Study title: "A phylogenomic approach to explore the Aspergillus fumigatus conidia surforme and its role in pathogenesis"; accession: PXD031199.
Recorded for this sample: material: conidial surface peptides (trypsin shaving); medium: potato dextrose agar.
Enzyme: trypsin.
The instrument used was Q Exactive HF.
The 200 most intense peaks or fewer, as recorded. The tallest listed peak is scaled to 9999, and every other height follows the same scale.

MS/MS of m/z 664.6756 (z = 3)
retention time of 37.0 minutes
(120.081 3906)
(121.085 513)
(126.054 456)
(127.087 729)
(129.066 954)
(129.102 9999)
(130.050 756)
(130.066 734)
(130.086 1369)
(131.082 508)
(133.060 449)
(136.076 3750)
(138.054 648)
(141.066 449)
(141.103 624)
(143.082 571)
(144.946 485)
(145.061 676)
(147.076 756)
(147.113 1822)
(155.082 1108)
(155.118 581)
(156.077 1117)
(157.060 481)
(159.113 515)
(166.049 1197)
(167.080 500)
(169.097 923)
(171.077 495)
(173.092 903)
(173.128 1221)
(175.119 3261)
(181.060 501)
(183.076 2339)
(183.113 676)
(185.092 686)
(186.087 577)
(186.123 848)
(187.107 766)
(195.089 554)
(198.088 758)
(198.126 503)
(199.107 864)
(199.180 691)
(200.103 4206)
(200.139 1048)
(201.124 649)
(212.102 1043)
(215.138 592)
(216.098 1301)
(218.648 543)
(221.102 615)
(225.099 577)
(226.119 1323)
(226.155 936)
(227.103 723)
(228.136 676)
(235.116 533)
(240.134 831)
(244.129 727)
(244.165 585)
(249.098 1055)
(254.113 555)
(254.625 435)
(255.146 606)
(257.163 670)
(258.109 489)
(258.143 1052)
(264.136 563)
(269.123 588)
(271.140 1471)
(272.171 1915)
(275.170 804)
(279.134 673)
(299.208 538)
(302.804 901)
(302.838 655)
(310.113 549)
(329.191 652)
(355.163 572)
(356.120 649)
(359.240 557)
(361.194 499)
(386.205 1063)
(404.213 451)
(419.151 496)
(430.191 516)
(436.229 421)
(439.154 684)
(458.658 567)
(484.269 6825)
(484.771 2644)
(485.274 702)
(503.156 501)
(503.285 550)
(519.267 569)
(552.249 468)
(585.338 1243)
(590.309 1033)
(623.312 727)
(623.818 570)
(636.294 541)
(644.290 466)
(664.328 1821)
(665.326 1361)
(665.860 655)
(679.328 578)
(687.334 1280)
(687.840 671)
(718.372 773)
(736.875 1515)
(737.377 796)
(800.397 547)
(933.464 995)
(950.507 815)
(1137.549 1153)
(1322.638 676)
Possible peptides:
1) AQAATNIGKGFGASGASVEQK	strong
Modifications: none; Formula: C84H138N26O30; Calculated mass: 1991.0072 Da; Error: -1.1 ppm; Bonds covered: 10 of 20; Neutral mass: 1991.005 Da; Termini: one end was not made by the enzyme; Residues whose order the peaks leave open: A1-Q2, A4-K9, G10-F11, G12-S14, G15-A16
Fragment annotation: immonium F at 120.081 | immonium F iso1 at 121.085 | y1-18 at 129.102 | y1-17 at 130.086 | y1 at 147.113 | b2-17 at 183.076 | int GAS-18 at 198.088 | b2 at 200.103 | int GAS at 216.098 | int AAT-18 at 226.119 | int AAT at 244.129 | b3-17 at 254.113 | y2-18 at 257.163 | y2-17 at 258.143 | b3 at 271.140 | y2 at 275.170 | int IGK at 299.208 | y3-18 at 386.205 | y3 at 404.213 | y4-18 at 485.274 | y4 at 503.285 | y5 at 590.309 | y7 at 718.372 | y10 at 933.464 | y12 at 1137.549